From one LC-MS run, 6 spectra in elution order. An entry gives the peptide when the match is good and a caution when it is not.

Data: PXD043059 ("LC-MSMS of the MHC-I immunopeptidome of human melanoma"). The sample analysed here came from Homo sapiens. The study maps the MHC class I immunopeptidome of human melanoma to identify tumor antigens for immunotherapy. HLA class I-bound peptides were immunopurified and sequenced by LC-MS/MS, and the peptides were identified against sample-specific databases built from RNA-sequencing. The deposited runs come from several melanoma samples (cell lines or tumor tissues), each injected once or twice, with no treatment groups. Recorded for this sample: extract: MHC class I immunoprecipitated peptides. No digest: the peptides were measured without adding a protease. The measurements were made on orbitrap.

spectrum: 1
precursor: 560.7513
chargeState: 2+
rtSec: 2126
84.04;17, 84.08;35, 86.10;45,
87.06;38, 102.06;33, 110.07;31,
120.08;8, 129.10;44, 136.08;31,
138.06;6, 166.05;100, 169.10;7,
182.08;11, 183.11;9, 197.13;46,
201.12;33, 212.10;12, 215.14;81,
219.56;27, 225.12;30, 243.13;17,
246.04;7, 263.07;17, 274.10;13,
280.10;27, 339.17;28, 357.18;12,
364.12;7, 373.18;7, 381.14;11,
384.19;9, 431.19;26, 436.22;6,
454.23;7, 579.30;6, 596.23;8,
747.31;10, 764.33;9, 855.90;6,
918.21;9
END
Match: EINPASQTNM(ox)
P(correct): 0.99
Calculated mass: 1119.4866 Da; Bonds covered: 7 of 9; Precursor neutral mass: 1119.488 Da
Annotated peaks: 84.04 is imm. E-H2O | 86.10 is imm. L/I | 87.06 is imm. N | 102.06 is a1 | 166.05 is y1 | 169.10 is int. PA | 212.10 is int. NP | 215.14 is a2 | 225.12 is b2-H2O | 243.13 is b2 | 263.07 is y2-NH3 | 280.10 is y2 | 339.17 is b3-H2O | 357.18 is b3 | 364.12 is y3-NH3 | 381.14 is y3 | 384.19 is int. PASQ | 431.19 is int. SQTN | 436.22 is b4-H2O | 454.23 is b4 | 596.23 is y5 | 747.31 is y7-NH3 | 764.33 is y7

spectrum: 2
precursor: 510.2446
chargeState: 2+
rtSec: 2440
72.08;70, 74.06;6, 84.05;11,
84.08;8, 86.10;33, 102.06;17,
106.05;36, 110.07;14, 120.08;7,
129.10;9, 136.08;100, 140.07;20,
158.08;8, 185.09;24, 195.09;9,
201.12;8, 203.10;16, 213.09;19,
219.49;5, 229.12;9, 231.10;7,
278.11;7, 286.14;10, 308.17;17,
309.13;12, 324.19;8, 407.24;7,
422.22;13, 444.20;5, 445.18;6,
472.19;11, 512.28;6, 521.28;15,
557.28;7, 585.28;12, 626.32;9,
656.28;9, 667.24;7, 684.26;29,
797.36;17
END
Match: ETYNGHLVS
P(correct): 0.99
Calculated mass: 1018.4720 Da; Bonds covered: 4 of 8; Precursor neutral mass: 1018.475 Da
Annotated peaks: 72.08 is imm. V | 74.06 is imm. T | 84.05 is imm. E-H2O | 86.10 is imm. L/I | 102.06 is a1 | 106.05 is y1 | 110.07 is imm. H | 136.08 is imm. Y | 195.09 is int. GH | 203.10 is a2 | 213.09 is b2-H2O | 231.10 is b2 | 278.11 is int. YN | 308.17 is int. GHL | 309.13 is int. NGH | 407.24 is int. GHLV | 422.22 is int. NGHL | 472.19 is int. YNGH | 512.28 is y5 | 626.32 is y6 | 684.26 is b6-H2O | 797.36 is b7-H2O

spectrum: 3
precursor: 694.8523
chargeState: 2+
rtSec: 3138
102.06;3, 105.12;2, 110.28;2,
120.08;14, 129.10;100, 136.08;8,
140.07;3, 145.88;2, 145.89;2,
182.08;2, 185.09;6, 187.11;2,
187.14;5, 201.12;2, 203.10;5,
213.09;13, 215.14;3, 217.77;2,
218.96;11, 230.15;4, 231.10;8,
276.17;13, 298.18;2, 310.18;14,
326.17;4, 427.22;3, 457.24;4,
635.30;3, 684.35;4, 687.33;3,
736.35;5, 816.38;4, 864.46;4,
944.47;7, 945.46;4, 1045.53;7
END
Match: ETITKETEFKY
P(correct): 0.99
Calculated mass: 1387.6871 Da; Bonds covered: 8 of 10; Precursor neutral mass: 1387.690 Da
Annotated peaks: 102.06 is a1 | 120.08 is imm. F | 136.08 is imm. Y | 182.08 is y1 | 203.10 is a2 | 213.09 is b2-H2O | 231.10 is b2 | 310.18 is y2 | 326.17 is b3-H2O | 427.22 is b4-H2O | 457.24 is y3 | 684.35 is b6-H2O | 687.33 is y5 | 816.38 is y6 | 944.47 is y7 | 1045.53 is y8

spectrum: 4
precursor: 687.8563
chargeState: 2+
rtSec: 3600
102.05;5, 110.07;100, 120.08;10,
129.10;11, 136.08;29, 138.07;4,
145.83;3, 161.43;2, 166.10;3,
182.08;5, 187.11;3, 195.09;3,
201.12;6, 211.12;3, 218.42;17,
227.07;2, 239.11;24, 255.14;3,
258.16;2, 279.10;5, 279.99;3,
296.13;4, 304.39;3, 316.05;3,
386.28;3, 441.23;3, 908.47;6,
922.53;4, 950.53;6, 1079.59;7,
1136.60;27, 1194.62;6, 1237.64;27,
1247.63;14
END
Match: HTIDRTILENY
P(correct): 0.99
Calculated mass: 1373.6939 Da; Bonds covered: 6 of 10; Precursor neutral mass: 1373.698 Da
Annotated peaks: 102.05 is imm. E | 110.07 is imm. H | 136.08 is imm. Y | 182.08 is y1 | 211.12 is a2 | 239.11 is b2 | 258.16 is int. RT | 279.10 is y2-NH3 | 296.13 is y2 | 908.47 is y7 | 950.53 is b8 | 1079.59 is b9 | 1136.60 is y9 | 1237.64 is y10

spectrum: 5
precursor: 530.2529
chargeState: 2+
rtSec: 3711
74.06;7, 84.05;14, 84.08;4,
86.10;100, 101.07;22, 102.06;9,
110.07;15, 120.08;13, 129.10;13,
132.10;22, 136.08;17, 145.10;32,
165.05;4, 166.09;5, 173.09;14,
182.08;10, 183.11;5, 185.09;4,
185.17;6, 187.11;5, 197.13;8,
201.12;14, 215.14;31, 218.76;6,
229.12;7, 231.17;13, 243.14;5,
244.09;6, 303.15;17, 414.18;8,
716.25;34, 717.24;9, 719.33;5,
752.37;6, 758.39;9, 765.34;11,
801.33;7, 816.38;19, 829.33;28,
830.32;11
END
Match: M(ox)HMNGELVL
P(correct): 0.45
Lower-ranked matches: MHM(ox)NGELVL (confidence 0.40)
Localization is not certain.
Precursor neutral mass: 1058.491 Da
Annotated peaks for the leading candidate: 84.05 is imm. E-H2O | 86.10 is imm. L/I | 102.06 is imm. E | 110.07 is imm. H | 132.10 is y1 | 231.17 is y2 | 716.25 is b6 | 758.39 is y7-NH3 | 765.34 is b7-CH4SO | 829.33 is b7

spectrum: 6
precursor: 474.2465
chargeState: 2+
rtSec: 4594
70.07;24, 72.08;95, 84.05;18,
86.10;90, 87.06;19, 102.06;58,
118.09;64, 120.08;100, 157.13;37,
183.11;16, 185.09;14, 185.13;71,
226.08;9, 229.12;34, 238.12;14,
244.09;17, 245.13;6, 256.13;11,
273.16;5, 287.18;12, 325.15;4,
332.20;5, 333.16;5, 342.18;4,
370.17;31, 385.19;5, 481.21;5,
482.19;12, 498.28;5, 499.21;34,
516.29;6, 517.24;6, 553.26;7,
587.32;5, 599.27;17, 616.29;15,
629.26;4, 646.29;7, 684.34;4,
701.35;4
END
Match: IAFPSANEV
P(correct): 0.99
Calculated mass: 946.4760 Da; Bonds covered: 6 of 8; Precursor neutral mass: 946.478 Da
Annotated peaks: 70.07 is imm. P | 72.08 is imm. V | 84.05 is imm. E-H2O | 86.10 is imm. L/I | 87.06 is imm. N | 102.06 is imm. E | 118.09 is y1 | 120.08 is imm. F | 157.13 is a2 | 185.09 is int. PS | 185.13 is b2 | 226.08 is int. NE-H2O | 229.12 is y2-H2O | 238.12 is int. PSA-H2O | 244.09 is int. NE | 245.13 is int. FP | 256.13 is int. PSA | 332.20 is b3 | 370.17 is int. PSAN | 498.28 is b5-H2O | 499.21 is int. PSANE | 516.29 is b5 | 587.32 is b6 | 599.27 is y6-NH3 | 616.29 is y6 | 684.34 is b7-NH3 | 701.35 is b7